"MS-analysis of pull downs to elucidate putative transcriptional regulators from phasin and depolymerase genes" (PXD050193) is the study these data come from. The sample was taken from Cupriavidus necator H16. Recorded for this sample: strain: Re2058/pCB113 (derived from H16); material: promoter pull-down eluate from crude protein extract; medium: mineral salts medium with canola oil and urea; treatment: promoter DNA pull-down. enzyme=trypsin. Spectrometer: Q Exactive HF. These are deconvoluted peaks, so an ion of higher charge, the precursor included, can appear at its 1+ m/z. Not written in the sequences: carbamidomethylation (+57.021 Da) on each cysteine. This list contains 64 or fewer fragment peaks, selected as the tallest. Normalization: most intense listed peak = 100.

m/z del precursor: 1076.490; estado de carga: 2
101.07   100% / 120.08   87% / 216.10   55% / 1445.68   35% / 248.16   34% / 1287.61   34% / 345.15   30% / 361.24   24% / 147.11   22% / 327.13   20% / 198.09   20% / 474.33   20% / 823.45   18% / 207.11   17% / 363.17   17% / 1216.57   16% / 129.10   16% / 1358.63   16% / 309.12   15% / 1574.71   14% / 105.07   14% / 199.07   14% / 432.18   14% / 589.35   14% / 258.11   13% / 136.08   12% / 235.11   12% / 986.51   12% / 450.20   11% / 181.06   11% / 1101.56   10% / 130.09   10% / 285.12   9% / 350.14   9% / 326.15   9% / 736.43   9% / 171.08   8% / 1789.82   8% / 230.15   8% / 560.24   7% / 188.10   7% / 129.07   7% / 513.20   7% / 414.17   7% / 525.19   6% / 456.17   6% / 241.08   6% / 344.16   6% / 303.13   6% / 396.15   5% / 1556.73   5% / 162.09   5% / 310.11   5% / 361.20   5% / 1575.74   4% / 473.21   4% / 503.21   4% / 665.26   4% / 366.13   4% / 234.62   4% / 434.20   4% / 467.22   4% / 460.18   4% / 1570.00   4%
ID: FSQSQESAADDYSFDLLTK
Match probability: 99%
Elemental formula: C94H138N22O36; Theoretical neutral mass: 2150.9644 Da; Explained intensity: 82%; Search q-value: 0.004; Measured neutral mass: 2150.965 Da; Termini: one end was not made by the enzyme; Residues whose order the peaks leave open: F1-S2
Labelled peaks:
101.07   100% (Q immonium) / 120.08   87% (F immonium) / 216.10   55% (int(SQ)) / 1445.68   35% (y(13)) / 248.16   34% (y(2)) / 1287.61   34% (y(11)) / 345.15   30% (b(3)-H2O) / 361.24   24% (y(3)) / 147.11   22% (y(1)) / 327.13   20% (?) / 198.09   20% (int(SQ-H2O)) / 474.33   20% (y(4)) / 823.45   18% (y(7)) / 207.11   17% (a(2)) / 363.17   17% (b(3)) / 1216.57   16% (y(10)) / 129.10   16% (y(1)-H2O) / 1358.63   16% (y(12)) / 309.12   15% (?) / 1574.71   14% (y(14)) / 105.07   14% (?) / 199.07   14% (?) / 432.18   14% (b(4)-H2O) / 589.35   14% (y(5)) / 258.11   13% (int(QE)) / 136.08   12% (Y immonium) / 235.11   12% (b(2)) / 986.51   12% (y(8)) / 450.20   11% (b(4)) / 181.06   11% (?) / 1101.56   10% (y(9)) / 130.09   10% (y(1)-NH3) / 285.12   9% (int(SQS-H2O)) / 350.14   9% (int(SFD)) / 326.15   9% (int(QSQ-H2O)) / 736.43   9% (y(6)) / 171.08   8% (?) / 1789.82   8% (y(16)) / 230.15   8% (y(2)-H2O) / 560.24   7% (b(5)-H2O) / 188.10   7% (int(SQ-CO)) / 129.07   7% (?) / 513.20   7% (int(DYSF)) / 414.17   7% (?) / 525.19   6% (?) / 456.17   6% (?) / 241.08   6% (?) / 344.16   6% (int(QSQ)) / 303.13   6% (int(SQS)) / 396.15   5% (?) / 1556.73   5% (y(14)-H2O) / 162.09   5% (?) / 310.11   5% (?) / 361.20   5% (?) / 1575.74   4% (?) / 473.21   4% (?) / 503.21   4% (?) / 665.26   4% (?) / 366.13   4% (int(DYS)) / 234.62   4% (?) / 434.20   4% (?) / 467.22   4% (?) / 460.18   4% (?) / 1570.00   4% (?)